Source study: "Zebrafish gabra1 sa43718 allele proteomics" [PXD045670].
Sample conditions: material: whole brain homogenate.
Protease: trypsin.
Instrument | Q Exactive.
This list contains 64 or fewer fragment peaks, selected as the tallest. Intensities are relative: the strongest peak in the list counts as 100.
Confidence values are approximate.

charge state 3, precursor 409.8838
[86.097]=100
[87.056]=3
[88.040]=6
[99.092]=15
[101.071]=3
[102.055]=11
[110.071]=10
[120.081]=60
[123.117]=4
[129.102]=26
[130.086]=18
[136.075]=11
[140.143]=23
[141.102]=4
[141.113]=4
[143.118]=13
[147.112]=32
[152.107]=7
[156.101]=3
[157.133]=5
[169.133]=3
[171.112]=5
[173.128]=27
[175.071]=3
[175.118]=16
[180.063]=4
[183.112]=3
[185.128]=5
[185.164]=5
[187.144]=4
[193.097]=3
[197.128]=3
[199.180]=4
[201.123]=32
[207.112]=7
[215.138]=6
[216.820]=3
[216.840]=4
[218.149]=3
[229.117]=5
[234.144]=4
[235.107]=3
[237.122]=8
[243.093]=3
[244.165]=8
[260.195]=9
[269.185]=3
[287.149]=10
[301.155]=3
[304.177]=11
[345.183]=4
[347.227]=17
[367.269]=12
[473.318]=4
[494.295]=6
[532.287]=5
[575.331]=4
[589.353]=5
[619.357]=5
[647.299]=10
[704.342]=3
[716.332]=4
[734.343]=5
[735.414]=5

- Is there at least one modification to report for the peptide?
  No reportable modification.

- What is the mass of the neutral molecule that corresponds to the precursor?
  Mass (neutral) 1226.630 Da, computed as (m/z − 1.00728) × 3.

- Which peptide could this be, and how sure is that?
  FRVEDSFSLK - near certain

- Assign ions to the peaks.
  Imm-L/I 86.097, Imm-D 88.040, Imm-E 102.055, Imm-F 120.081, y1-H2O 129.102, y1-NH3 130.086, y1 147.112, internal SL-CO 173.128, internal SL-H2O 183.112, internal SL 201.123, internal SF-CO 207.112, internal VE 229.117, internal SF 235.107, y2 260.195, b2-NH3 287.149, b2 304.177, y3 347.227, y4 494.295, b4 532.287, b6-H2O 716.332, b6 734.343

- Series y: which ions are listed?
  y1, y2, y3 and y4.

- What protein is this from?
  Antithrombin-III (serpinc1, Q8AYE3), residues 339 to 348.

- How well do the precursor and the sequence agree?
  Error in ppm: 0.0 (calculated m/z 409.8838).